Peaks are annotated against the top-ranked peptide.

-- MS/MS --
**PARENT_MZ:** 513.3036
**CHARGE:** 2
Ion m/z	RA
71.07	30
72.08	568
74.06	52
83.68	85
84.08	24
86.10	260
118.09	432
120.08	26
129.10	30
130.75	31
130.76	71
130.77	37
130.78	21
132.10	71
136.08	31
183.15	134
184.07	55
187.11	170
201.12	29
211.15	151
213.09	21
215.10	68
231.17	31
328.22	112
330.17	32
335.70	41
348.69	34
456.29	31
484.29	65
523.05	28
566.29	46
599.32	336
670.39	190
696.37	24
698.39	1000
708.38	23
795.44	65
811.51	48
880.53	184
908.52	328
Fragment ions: y1 (118.09); y2 (231.17); y3 (328.22); y7 (811.51); b2 (215.10); b4 (484.29); b5 (599.32); b6 (698.39); b7 (795.44); b8 (908.52); a2 (187.11); a4 (456.29); a6 (670.39); a8 (880.53); internal PL-CO (183.15); internal PL (211.15); imm(V) (72.08); imm(L/I) (86.10)
Possible identities:
- DVIRDVPLV (prob. 99%)
PTMs: none; Chemical formula: C46H80N12O14; Error: +0.9 ppm; Share of listed intensity explained: 83%; Cleavages seen: 6 of 8; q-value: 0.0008; Neutral mass: 1024.593 Da

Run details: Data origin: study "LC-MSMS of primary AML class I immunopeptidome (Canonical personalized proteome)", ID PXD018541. Material from Homo sapiens was analysed. The sample: material: leukemic blasts; clinical group: acute myeloid leukemia; extract: MHC class I peptides. The spectra come from peptides that were not subjected to protease digestion. Acquisition instrument: Q Exactive HF.